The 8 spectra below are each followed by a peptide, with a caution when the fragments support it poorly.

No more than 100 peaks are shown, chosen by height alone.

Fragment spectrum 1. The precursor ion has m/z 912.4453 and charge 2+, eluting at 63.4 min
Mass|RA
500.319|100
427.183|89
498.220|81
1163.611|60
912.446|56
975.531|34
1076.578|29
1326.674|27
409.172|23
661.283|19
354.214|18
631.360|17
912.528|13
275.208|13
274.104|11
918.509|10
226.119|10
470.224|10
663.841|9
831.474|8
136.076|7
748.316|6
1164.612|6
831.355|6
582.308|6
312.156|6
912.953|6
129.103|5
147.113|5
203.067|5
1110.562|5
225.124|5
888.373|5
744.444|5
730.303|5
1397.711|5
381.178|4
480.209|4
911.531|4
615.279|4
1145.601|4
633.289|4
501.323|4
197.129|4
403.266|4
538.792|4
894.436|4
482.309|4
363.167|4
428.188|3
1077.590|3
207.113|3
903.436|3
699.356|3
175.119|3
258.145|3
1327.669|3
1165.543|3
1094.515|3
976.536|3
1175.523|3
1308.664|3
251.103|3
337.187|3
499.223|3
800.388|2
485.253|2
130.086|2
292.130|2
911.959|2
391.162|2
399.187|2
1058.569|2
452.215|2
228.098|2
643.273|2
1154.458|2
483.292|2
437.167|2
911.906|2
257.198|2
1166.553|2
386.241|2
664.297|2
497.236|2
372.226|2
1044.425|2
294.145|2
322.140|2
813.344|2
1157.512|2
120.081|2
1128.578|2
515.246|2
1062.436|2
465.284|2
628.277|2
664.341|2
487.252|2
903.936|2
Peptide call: [Gln->pyro-Glu]-QLSDAYSTGSSLMPQKK
Assignment confidence: 0.99
Calculated monoisotopic mass: 1822.8771 Da
Protein: Argininosuccinate lyase (ASL, P04424)
Observed mass: 1822.876 Da
Peak annotations: 500.319 = y4+ | 427.183 = b4+ | 498.220 = b5+ | 1163.611 = y11+ | 912.446 = precursor++ | 975.531 = y9+ | 1076.578 = y10+ | 1326.674 = y12+ | 409.172 = b4-H2O+ | 661.283 = b6+ | 354.214 = internal-PQK | 631.360 = y5+ | 275.208 = y2+ | 274.104 = internal-SDA | 918.509 = y8+ | 226.119 = internal-PQ | 470.224 = a5+ | 663.841 = y12++ | 831.474 = y7+ | 136.076 = Imm-Y | 748.316 = b7+ | 1164.612 = y11+ isotope | 831.355 = b8-H2O+ | 582.308 = y11++ | 312.156 = b3+ | 912.953 = precursor++ isotope | 129.103 = y1-H2O+ | 147.113 = y1+ | 203.067 = internal-SD | 225.124 = b2+ | 888.373 = b9-H2O+ | 744.444 = y6+ | 730.303 = b7-H2O+ | 1397.711 = y13+ | 480.209 = b5-H2O+ | 1145.601 = y11-H2O+ | 633.289 = a6+ | 501.323 = y4+ isotope | 197.129 = a2+ | 403.266 = y3+ | 538.792 = y10++ | 482.309 = y4-H2O+ | 428.188 = b4+ isotope | 1077.590 = y10+ isotope | 207.113 = b2-H2O+ | 903.436 = precursor-H2O++ | 699.356 = y13++ | 1327.669 = y12+ isotope | 976.536 = y9+ isotope | 1175.523 = b12-H2O+ | 1308.664 = y12-H2O+ | 251.103 = internal-YS | 499.223 = b5+ isotope | 800.388 = y15++ | 485.253 = internal-MPQK | 130.086 = y1-NH3+ | 399.187 = a4+ | 1058.569 = y10-H2O+ | 643.273 = b6-H2O+ | 483.292 = y4-NH3+ | 437.167 = internal-SDAY | 257.198 = y2-H2O+ | 386.241 = y3-NH3+ | 294.145 = b3-H2O+ | 322.140 = internal-AYS | 1062.436 = b11-H2O+ | 664.341 = y12++ isotope | 903.936 = precursor-H2O++ isotope

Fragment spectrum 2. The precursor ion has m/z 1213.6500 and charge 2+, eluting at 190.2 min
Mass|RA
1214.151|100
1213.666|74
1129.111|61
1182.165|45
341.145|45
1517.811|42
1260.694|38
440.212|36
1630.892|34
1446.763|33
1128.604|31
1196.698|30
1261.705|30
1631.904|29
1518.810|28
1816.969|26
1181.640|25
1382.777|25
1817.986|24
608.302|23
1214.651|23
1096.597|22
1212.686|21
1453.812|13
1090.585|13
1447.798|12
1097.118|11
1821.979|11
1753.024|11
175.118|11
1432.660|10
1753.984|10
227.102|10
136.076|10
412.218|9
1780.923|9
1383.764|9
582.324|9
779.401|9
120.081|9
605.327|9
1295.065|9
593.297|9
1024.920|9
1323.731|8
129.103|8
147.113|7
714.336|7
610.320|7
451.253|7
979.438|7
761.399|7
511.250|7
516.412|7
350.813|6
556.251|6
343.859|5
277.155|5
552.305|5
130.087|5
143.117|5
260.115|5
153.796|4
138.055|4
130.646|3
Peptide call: GLPENVSVIAWGLSLERPTM[Oxidation]IK
Assignment confidence: 0.90
Calculated monoisotopic mass: 2425.3039 Da
Protein: Phenylalanine--tRNA ligase alpha subunit (FARSA, Q9Y285)
Observed mass: 2425.285 Da
Peak annotations: 1129.111 = y20++ isotope | 341.145 = internal-PEN | 1517.811 = y13+ | 1260.694 = y11+ | 440.212 = internal-PENV | 1630.892 = y14+ | 1446.763 = y12+ | 1128.604 = y20++ | 1196.698 = y11-CH4SO+ | 1261.705 = y11+ isotope | 1631.904 = y14+ isotope | 1518.810 = y13+ isotope | 1816.969 = y16+ | 1382.777 = y12-CH4SO+ | 1817.986 = y16+ isotope | 1096.597 = y20-CH4SO++ | 1453.812 = y13-CH4SO+ | 1090.585 = y9+ | 1821.979 = b17+ | 582.324 = a6+ | 779.401 = b8-NH3+ | 605.327 = y5+ | 593.297 = b6-NH3+ | 129.103 = y1-H2O+ | 147.113 = y1+ | 610.320 = b6+ | 511.250 = b5+ | 130.087 = y1-NH3+ | 143.117 = a2+

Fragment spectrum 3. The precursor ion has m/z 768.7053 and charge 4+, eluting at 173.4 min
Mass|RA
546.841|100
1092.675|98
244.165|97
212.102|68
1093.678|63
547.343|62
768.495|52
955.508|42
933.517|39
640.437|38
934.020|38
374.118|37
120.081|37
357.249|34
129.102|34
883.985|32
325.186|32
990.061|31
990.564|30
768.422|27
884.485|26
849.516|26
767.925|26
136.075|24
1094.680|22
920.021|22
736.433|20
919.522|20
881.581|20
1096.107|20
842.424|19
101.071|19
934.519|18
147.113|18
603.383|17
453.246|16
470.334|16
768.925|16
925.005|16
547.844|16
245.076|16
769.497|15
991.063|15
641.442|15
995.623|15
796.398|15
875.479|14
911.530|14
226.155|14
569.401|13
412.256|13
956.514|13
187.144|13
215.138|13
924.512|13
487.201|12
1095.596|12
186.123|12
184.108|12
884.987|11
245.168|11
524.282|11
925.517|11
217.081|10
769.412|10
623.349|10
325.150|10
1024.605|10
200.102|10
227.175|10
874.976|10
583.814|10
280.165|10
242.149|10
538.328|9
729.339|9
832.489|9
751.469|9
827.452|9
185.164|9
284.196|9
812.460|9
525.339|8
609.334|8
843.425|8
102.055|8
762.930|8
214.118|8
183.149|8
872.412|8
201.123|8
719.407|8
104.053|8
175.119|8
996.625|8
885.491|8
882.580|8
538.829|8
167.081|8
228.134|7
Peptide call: DEELNKLLGKVTIAQGGVLPNIQAVLLPK selected as M+1
Assignment confidence: 0.90
Calculated monoisotopic mass: 3069.7802 Da
Observed mass: 3070.792 Da (M+1 peak)
Peak annotations: 546.841 = y10++ | 1092.675 = y10+ | 244.165 = y2+ | 212.102 = internal-PN | 1093.678 = y10+ isotope | 547.343 = y10++ isotope | 955.508 = b8+ | 933.517 = b18++ | 640.437 = y6+ | 934.020 = b18++ isotope | 374.118 = b3+ | 357.249 = y3+ | 129.102 = y1-H2O+ | 883.985 = b17++ | 325.186 = internal-LPN | 990.061 = b19++ | 990.564 = b19++ isotope | 884.485 = b17++ isotope | 1094.680 = y10+ 2nd isotope | 881.581 = y8+ | 842.424 = b7+ | 101.071 = Imm-Q | 934.519 = b18++ 2nd isotope | 147.113 = y1+ | 603.383 = y11++ | 453.246 = internal-PNIQ | 470.334 = y4+ | 925.005 = b18-NH3++ | 547.844 = y10++ 2nd isotope | 245.076 = b2+ | 991.063 = b19++ 2nd isotope | 641.442 = y6+ isotope | 995.623 = y9+ | 875.479 = b17-NH3++ | 226.155 = y2-H2O+ | 569.401 = y5+ | 412.256 = internal-IQAV | 956.514 = b8+ isotope | 187.144 = internal-TI-CO | 215.138 = internal-TI | 924.512 = b18-H2O++ | 487.201 = b4+ | 186.123 = internal-GK | 184.108 = internal-PN-CO | 884.987 = b17++ 2nd isotope | 245.168 = y2+ isotope | 524.282 = internal-PNIQA | 217.081 = a2+ | 623.349 = internal-PNIQAV | 200.102 = internal-AQ | 227.175 = internal-LL | 874.976 = b17-H2O++ | 242.149 = internal-IQ | 538.328 = y10-NH3++ | 729.339 = b6+ | 751.469 = y7-NH3+ | 284.196 = internal-LLG | 843.425 = b7+ isotope | 102.055 = Imm-E | 762.930 = b14++ | 214.118 = internal-GGV | 201.123 = internal-VT | 996.625 = y9+ isotope | 885.491 = b17++ 3rd isotope | 882.580 = y8+ isotope | 538.829 = y10-NH3++ isotope | 228.134 = internal-LN

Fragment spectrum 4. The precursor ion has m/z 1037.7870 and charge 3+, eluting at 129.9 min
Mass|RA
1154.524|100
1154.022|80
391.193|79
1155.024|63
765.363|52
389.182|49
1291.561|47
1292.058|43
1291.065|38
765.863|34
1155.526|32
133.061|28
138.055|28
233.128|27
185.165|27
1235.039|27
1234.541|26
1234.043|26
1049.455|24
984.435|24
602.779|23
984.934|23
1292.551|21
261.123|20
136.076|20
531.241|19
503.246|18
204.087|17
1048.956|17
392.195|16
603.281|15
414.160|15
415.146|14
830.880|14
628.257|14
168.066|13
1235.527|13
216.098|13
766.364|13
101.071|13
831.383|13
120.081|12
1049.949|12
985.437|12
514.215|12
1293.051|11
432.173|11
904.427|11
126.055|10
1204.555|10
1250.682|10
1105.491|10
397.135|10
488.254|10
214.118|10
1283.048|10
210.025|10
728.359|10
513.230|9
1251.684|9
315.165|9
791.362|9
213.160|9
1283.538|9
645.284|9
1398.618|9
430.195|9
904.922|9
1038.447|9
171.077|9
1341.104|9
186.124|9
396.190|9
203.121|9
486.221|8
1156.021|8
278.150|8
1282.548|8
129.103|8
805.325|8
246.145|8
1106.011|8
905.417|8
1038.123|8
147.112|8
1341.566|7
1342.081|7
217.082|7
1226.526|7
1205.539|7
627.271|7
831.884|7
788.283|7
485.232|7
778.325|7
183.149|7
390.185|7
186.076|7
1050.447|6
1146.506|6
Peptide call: TN[Deamidated]TNVNC[Carbamidomethyl]PIEC[Carbamidomethyl]FMPLDVQADREDSRE
Assignment confidence: 0.98
Calculated monoisotopic mass: 3110.3379 Da
Protein: Fibronectin (FN1, P02751)
Observed mass: 3110.339 Da
Peak annotations: 1154.524 = y19++ isotope | 1154.022 = y19++ | 391.193 = y3+ | 1155.024 = y19++ 2nd isotope | 765.363 = y13++ | 1291.561 = y21++ isotope | 1292.058 = y21++ 2nd isotope | 1291.065 = y21++ | 765.863 = y13++ isotope | 1155.526 = y19++ 3rd isotope | 1235.039 = y20++ 2nd isotope | 1234.541 = y20++ isotope | 1234.043 = y20++ | 1049.455 = y17++ isotope | 984.435 = y16++ | 602.779 = y10++ | 984.934 = y16++ isotope | 1292.551 = y21++ 3rd isotope | 531.241 = b5+ | 503.246 = a5+ | 1048.956 = y17++ | 392.195 = y3+ isotope | 603.281 = y10++ isotope | 414.160 = b4-H2O+ | 415.146 = b4-NH3+ | 830.880 = y14++ | 628.257 = b6-NH3+ | 216.098 = internal-TN | 766.364 = y13++ 2nd isotope | 101.071 = Imm-Q | 831.383 = y14++ isotope | 120.081 = Imm-F | 1049.949 = y17++ 2nd isotope | 985.437 = y16++ 2nd isotope | 514.215 = b5-NH3+ | 432.173 = b4+ | 904.427 = y15++ | 1204.555 = y10+ | 1105.491 = y9+ | 214.118 = internal-NV | 1283.048 = y21-NH3++ isotope | 513.230 = b5-H2O+ | 315.165 = internal-TNV | 791.362 = y6+ | 645.284 = b6+ | 430.195 = internal-N[Deamidated]TNV | 904.922 = y15++ isotope | 186.124 = internal-NV-CO | 396.190 = y6++ | 1282.548 = y21-NH3++ | 805.325 = b7+ | 905.417 = y15++ 2nd isotope | 217.082 = b2+ | 627.271 = b6-H2O+ | 831.884 = y14++ 2nd isotope | 788.283 = b7-NH3+ | 778.325 = internal-PIEC[Carbamidomethyl]FM | 1050.447 = y17++ 3rd isotope

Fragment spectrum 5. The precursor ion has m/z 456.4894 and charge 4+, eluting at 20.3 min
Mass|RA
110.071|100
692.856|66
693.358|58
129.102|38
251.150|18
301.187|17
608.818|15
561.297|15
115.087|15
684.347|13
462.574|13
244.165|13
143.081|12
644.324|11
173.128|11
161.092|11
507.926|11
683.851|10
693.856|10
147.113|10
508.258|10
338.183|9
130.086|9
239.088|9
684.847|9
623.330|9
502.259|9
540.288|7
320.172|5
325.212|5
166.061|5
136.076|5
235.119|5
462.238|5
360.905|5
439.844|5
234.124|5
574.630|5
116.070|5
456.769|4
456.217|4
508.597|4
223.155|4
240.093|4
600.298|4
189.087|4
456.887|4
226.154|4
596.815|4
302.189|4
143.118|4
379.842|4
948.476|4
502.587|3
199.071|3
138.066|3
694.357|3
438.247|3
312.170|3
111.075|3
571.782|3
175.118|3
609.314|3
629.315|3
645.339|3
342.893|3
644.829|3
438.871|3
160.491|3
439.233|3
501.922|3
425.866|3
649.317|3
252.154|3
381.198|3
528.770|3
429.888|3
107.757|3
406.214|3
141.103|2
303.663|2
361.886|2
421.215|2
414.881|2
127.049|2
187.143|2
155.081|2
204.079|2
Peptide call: TSLHPAHQ[Deamidated]DRLQHGPK
Assignment confidence: 0.65
Next best: TSLHPAHQDRLQ[Deamidated]HGPK (confidence 0.35)
Too few site-determining ions to place the modification firmly.
Protein: Semenogelin-2 (SEMG2, Q02383)
Observed mass: 1821.928 Da
Peak annotations under the best match: 110.071 = Imm-H | 692.856 = y12++ | 693.358 = y12++ isotope | 129.102 = y1-H2O+ | 251.150 = internal-LH | 301.187 = y3+ | 608.818 = y10++ | 684.347 = b12-H2O++ | 462.574 = b12+++ | 244.165 = y2+ | 644.324 = y11++ | 161.092 = a2+ | 507.926 = y13+++ | 683.851 = y12-H2O++ | 693.856 = y12++ 2nd isotope | 147.113 = y1+ | 508.258 = y13+++ isotope | 338.183 = internal-SLH | 130.086 = y1-NH3+ | 684.847 = b12-H2O++ isotope | 540.288 = y9++ | 320.172 = internal-SLH-H2O | 235.119 = internal-HP | 462.238 = y12+++ | 574.630 = y15+++ | 508.597 = y13+++ 2nd isotope | 223.155 = internal-LH-CO | 600.298 = y10-NH3++ | 189.087 = b2+ | 226.154 = y2-H2O+ | 302.189 = y3+ isotope | 694.357 = y12++ 3rd isotope | 438.247 = y4+ | 111.075 = Imm-H isotope | 609.314 = y10++ isotope | 629.315 = b11++ | 644.829 = y11++ isotope | 439.233 = b4+ | 252.154 = internal-LH isotope | 381.198 = y13++++ | 429.888 = y11+++ | 406.214 = y10+++ | 421.215 = b4-H2O+ | 155.081 = internal-GP

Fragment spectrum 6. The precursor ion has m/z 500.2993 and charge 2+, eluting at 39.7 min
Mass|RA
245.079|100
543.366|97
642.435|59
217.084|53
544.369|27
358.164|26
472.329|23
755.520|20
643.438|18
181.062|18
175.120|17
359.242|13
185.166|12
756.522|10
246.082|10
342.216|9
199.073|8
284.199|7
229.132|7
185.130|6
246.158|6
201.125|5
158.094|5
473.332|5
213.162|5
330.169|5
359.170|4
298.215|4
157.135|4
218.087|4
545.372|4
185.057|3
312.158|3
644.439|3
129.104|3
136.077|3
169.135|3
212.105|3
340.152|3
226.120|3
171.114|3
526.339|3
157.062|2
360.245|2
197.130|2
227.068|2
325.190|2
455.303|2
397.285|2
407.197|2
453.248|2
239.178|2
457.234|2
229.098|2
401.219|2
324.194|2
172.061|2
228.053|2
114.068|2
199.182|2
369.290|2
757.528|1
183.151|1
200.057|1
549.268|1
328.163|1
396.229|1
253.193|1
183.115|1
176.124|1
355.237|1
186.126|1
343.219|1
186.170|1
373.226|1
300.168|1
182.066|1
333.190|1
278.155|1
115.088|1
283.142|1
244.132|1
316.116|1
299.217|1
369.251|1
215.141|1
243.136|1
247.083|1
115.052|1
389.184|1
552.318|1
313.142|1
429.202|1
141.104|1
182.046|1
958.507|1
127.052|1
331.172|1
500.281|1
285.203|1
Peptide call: DELVAIIAR
Assignment confidence: 0.99
Calculated monoisotopic mass: 998.5760 Da
Observed mass: 998.584 Da
Peak annotations: 245.079 = b2+ | 543.366 = y5+ | 642.435 = y6+ | 217.084 = a2+ | 544.369 = y5+ isotope | 358.164 = b3+ | 472.329 = y4+ | 755.520 = y7+ | 643.438 = y6+ isotope | 175.120 = y1+ | 359.242 = y3+ | 185.166 = internal-LV-CO | 756.522 = y7+ isotope | 246.082 = b2+ isotope | 342.216 = y3-NH3+ | 284.199 = internal-LVA | 229.132 = y2-NH3+ | 185.130 = internal-AI | 246.158 = y2+ | 158.094 = y1-NH3+ | 473.332 = y4+ isotope | 213.162 = internal-LV | 330.169 = a3+ | 359.170 = b3+ isotope | 298.215 = internal-AII | 157.135 = internal-AI-CO | 218.087 = a2+ isotope | 545.372 = y5+ 2nd isotope | 644.439 = y6+ 2nd isotope | 340.152 = b3-H2O+ | 171.114 = internal-VA | 526.339 = y5-NH3+ | 360.245 = y3+ isotope | 227.068 = b2-H2O+ | 455.303 = y4-NH3+ | 397.285 = internal-LVAI | 457.234 = b4+ | 757.528 = y7+ 2nd isotope | 176.124 = y1+ isotope | 343.219 = y3-NH3+ isotope | 186.170 = internal-LV-CO isotope | 299.217 = internal-AII isotope | 369.251 = internal-AIIA | 215.141 = internal-EL-CO | 243.136 = internal-EL | 247.083 = b2+ 2nd isotope | 331.172 = a3+ isotope | 285.203 = internal-LVA isotope

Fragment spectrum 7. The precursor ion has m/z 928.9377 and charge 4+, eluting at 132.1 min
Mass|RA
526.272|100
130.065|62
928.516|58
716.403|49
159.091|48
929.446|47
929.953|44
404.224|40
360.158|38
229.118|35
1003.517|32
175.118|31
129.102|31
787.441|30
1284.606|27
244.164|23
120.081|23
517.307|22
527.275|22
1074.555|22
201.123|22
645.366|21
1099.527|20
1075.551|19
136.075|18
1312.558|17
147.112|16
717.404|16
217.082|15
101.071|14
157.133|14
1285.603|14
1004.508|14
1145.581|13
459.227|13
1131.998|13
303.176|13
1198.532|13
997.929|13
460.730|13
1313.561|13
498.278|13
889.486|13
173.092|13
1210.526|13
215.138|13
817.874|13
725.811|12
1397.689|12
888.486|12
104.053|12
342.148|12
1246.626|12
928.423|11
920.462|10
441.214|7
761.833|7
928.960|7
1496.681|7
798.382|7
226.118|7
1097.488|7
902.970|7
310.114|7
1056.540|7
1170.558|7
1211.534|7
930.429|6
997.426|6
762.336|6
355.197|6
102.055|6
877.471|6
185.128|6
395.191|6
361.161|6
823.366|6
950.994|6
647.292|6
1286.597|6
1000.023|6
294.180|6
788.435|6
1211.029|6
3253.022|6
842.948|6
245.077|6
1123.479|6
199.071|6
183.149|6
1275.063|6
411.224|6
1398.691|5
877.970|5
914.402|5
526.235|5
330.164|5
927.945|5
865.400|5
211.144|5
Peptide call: GHDQSAYDGKDYIALN[Deamidated]EDLSSWTAADTAAQITQR
Assignment confidence: 0.80
Next best: GHDQSAYDGKDYIALNEDLSSWTAADTAAQITQR selected as M+1 (confidence 0.10)
Observed mass: 3711.722 Da
Peak annotations under the best match: 716.403 = y6+ | 159.091 = Imm-W | 404.224 = y3+ | 1003.517 = y9+ | 175.118 = y1+ | 787.441 = y7+ | 517.307 = y4+ | 1074.555 = y10+ | 645.366 = y5+ | 1075.551 = y10+ isotope | 136.075 = Imm-Y | 717.404 = y6+ isotope | 101.071 = Imm-Q | 1145.581 = y11+ | 1131.998 = b21-H2O++ | 303.176 = y2+ | 997.929 = b18++ isotope | 889.486 = y8+ isotope | 817.874 = b15++ | 725.811 = b13++ | 888.486 = y8+ | 1246.626 = y12+ | 1097.488 = b20++ | 310.114 = b3+ | 1056.540 = y10-H2O+ | 997.426 = b18++ | 102.055 = Imm-E

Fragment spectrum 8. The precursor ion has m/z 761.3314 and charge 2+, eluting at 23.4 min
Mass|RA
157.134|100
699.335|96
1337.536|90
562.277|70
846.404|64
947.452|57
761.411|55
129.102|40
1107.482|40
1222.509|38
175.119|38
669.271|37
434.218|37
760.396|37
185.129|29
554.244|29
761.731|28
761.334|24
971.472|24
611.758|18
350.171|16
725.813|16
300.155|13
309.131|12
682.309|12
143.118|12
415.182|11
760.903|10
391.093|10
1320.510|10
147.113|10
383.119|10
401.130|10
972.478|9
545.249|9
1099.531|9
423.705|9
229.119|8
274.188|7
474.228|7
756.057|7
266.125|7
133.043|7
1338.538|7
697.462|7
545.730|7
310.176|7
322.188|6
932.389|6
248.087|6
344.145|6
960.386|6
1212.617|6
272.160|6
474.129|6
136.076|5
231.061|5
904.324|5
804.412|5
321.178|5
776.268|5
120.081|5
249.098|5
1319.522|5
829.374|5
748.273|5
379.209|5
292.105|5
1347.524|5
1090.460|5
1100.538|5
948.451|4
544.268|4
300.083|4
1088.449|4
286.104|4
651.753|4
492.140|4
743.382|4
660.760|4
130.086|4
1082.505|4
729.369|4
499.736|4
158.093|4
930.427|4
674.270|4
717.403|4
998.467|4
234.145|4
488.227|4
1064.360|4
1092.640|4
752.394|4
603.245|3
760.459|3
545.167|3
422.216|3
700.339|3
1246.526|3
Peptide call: AIDDC[Carbamidomethyl]TFHQC[Carbamidomethyl]VR
Assignment confidence: 0.99
Calculated monoisotopic mass: 1520.6500 Da
Protein: AP-2 complex subunit mu (AP2M1, Q96CW1)
Observed mass: 1520.648 Da
Peak annotations: 157.134 = a2+ | 699.335 = y5+ | 1337.536 = y10+ | 562.277 = y4+ | 846.404 = y6+ | 947.452 = y7+ | 1107.482 = y8+ | 1222.509 = y9+ | 175.119 = y1+ | 669.271 = y10++ | 434.218 = y3+ | 185.129 = b2+ | 554.244 = y8++ | 761.334 = precursor++ | 611.758 = y9++ | 725.813 = y11++ | 300.155 = b3+ | 682.309 = y5-NH3+ | 415.182 = b4+ | 391.093 = internal-DDC[Carbamidomethyl] | 1320.510 = y10-NH3+ | 545.249 = y4-NH3+ | 423.705 = y6++ | 229.119 = internal-ID | 274.188 = y2+ | 474.228 = y7++ | 266.125 = internal-HQ | 133.043 = Imm-C(cam) | 1338.538 = y10+ isotope | 545.730 = y8-NH3++ | 932.389 = a8+ | 344.145 = internal-IDD | 960.386 = b8+ | 272.160 = a3+ | 231.061 = internal-DD | 120.081 = Imm-F | 1319.522 = y10-H2O+ | 829.374 = y6-NH3+ | 1090.460 = y8-NH3+ | 948.451 = y7+ isotope | 544.268 = y4-H2O+ | 1088.449 = b9+ | 492.140 = internal-DDC[Carbamidomethyl]T | 660.760 = y10-NH3++ | 158.093 = y1-NH3+ | 930.427 = y7-NH3+ | 674.270 = b11++ | 603.245 = y9-NH3++ | 700.339 = y5+ isotope

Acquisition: The biological source of the sample is Homo sapiens. Fragmentation = HCD.